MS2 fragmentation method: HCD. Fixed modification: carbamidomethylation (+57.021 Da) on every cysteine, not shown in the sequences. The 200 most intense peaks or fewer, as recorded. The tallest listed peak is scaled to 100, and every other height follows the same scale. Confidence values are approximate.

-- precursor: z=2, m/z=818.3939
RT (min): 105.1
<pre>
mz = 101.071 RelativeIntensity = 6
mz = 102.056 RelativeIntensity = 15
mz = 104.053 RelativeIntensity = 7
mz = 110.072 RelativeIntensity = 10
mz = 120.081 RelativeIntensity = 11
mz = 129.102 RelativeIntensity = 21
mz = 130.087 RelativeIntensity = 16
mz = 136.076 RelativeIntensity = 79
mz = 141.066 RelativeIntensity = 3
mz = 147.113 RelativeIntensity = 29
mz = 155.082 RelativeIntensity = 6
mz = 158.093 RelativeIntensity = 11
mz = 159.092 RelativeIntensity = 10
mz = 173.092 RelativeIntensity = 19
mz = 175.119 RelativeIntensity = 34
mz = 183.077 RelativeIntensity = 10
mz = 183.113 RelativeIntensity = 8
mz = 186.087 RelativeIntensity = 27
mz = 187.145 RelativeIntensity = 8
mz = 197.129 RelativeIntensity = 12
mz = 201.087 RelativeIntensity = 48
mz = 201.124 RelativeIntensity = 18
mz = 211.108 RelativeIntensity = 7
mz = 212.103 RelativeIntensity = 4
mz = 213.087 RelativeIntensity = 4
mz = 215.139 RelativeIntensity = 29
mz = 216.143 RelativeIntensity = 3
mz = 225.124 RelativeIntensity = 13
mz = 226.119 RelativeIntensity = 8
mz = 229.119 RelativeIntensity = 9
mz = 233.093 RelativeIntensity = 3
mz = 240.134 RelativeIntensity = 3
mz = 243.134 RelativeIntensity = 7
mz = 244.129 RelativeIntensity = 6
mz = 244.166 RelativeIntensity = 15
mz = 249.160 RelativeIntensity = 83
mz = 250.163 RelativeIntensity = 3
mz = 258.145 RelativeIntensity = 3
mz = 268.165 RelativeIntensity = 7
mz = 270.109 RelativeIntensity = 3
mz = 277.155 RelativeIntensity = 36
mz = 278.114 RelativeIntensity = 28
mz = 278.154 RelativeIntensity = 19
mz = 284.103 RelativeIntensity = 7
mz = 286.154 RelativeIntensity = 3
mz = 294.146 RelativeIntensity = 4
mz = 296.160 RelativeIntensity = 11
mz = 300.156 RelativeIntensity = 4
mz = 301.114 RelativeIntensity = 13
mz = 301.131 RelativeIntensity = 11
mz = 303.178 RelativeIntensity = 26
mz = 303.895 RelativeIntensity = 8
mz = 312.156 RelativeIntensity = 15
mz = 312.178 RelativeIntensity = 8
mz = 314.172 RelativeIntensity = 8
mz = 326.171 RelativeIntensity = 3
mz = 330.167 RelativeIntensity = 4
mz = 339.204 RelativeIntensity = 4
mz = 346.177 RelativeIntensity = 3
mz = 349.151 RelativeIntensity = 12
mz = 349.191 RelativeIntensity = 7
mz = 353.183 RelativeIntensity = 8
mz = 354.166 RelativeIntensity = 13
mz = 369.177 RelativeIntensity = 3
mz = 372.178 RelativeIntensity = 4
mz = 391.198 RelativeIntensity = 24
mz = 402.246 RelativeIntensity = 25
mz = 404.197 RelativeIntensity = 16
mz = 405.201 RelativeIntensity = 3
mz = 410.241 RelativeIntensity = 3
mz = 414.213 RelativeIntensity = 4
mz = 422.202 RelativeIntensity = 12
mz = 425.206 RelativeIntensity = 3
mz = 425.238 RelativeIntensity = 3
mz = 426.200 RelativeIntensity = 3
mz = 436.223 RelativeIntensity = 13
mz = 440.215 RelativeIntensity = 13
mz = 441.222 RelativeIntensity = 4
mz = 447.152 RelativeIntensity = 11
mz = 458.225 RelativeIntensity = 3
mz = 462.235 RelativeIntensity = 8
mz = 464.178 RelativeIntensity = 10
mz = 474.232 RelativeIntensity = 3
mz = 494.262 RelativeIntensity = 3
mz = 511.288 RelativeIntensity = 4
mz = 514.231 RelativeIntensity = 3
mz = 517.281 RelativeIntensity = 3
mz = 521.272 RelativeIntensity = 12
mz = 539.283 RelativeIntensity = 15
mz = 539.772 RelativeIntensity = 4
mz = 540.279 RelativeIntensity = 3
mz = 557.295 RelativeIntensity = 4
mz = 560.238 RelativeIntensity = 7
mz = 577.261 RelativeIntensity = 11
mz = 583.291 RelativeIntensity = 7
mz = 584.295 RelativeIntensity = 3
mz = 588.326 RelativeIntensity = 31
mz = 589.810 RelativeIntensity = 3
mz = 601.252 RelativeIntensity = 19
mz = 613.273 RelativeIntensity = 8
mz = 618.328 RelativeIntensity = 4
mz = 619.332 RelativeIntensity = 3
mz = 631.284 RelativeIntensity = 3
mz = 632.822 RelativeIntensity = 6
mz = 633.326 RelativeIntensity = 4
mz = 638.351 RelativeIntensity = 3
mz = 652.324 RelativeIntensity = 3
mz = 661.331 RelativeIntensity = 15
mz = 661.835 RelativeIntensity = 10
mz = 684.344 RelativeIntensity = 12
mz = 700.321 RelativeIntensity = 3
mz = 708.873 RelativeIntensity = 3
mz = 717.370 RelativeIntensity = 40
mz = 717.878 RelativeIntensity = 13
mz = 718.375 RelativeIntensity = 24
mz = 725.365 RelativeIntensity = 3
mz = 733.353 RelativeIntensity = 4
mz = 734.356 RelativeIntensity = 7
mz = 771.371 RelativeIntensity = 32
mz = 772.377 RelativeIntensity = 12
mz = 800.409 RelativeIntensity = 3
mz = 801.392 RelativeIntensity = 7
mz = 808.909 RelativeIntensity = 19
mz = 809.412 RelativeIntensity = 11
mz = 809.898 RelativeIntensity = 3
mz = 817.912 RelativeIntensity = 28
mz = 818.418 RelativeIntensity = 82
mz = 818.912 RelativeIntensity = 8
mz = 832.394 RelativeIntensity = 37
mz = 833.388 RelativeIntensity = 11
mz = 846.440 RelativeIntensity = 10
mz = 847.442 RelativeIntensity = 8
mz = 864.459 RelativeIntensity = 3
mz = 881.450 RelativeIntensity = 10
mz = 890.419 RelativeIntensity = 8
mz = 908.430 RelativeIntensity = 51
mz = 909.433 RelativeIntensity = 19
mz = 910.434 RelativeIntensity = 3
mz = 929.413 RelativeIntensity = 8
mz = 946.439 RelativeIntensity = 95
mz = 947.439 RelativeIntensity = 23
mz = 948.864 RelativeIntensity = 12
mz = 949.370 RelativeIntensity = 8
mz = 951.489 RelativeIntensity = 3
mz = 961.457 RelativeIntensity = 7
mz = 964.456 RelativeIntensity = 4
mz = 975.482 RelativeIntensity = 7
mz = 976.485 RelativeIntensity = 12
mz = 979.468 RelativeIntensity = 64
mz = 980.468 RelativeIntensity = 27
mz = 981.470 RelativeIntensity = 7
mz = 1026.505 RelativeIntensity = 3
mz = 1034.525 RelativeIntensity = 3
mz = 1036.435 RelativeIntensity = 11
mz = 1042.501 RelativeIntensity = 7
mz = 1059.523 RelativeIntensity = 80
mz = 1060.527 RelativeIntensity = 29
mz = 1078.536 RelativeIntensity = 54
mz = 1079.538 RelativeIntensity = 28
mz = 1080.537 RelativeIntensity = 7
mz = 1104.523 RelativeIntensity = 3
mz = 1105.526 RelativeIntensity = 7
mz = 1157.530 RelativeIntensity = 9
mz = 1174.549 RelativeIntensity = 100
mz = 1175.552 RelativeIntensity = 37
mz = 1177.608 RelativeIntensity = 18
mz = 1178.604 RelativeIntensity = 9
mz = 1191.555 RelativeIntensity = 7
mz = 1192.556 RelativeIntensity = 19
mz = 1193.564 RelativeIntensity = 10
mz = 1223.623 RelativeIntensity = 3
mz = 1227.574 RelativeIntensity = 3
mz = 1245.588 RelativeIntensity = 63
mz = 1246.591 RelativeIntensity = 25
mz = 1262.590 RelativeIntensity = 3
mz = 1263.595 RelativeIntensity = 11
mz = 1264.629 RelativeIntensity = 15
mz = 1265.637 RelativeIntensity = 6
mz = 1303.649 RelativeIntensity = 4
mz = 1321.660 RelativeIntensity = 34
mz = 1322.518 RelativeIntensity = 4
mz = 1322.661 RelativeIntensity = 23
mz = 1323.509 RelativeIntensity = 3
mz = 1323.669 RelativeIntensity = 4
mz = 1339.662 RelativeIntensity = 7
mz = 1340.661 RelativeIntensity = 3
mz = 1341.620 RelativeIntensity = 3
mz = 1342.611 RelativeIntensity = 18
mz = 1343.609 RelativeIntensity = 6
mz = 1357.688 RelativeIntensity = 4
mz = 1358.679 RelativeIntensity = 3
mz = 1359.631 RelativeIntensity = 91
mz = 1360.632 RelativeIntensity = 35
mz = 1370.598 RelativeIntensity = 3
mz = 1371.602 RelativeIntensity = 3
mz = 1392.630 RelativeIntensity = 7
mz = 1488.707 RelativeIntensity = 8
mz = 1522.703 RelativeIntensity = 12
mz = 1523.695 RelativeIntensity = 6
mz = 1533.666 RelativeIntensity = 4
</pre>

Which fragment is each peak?
y9 (1174.549), y7 (946.439), y11 (1359.631), a2 (249.160), y8 (1059.523), immonium Y (136.076), y10 (1245.588), y5 (717.370), y6 (832.394), y9 isotope (1175.552), b2 (277.155), y11 isotope (1360.632), y1 (175.119), y4 (588.326), y8 isotope (1060.527), YN internal (278.114), NA internal (186.087), y2 (303.178), y10 isotope (1246.591), y3 (402.246), b3 (391.198), y5 isotope (718.375), y7 isotope (947.439), y11-NH3 (1342.611), DL-CO internal (201.124), immonium E (102.056), NAD internal (301.114), YNA internal (349.151), y12 (1522.703), y1-NH3 (158.093), b5 (577.261), YNAD internal (464.178), immonium W (159.092), DL internal (229.119), y9-NH3 (1157.530), b4 (462.235), y7-NH3 (929.413), y8-NH3 (1042.501), b5-NH3 (560.238), y12 isotope (1523.695), immonium Q (101.071), y11-NH3 isotope (1343.609), ADL internal (300.156), WVQ internal (414.213), y11-H2O (1341.620), a2 isotope (250.163), y2-NH3 (286.154), y10-H2O (1227.574)

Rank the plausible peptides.
  IYNADLNDEWVQR (confidence 99%)
Looks chimeric with: EALGSVVAHSTFSAMK [z=2] - y1 (147.113), b2 (201.087), y2 (278.154), b3 (314.172), y3 (349.191), y4 (436.223), b5 (458.225), b6 (557.295), y5 (583.291), y6 (684.344), y7 (771.371), b9 (864.459), y8 (908.430), b10 (951.489), y9 (979.468), y10 (1078.536), y11 (1177.608), y12 (1264.629), y13 (1321.660)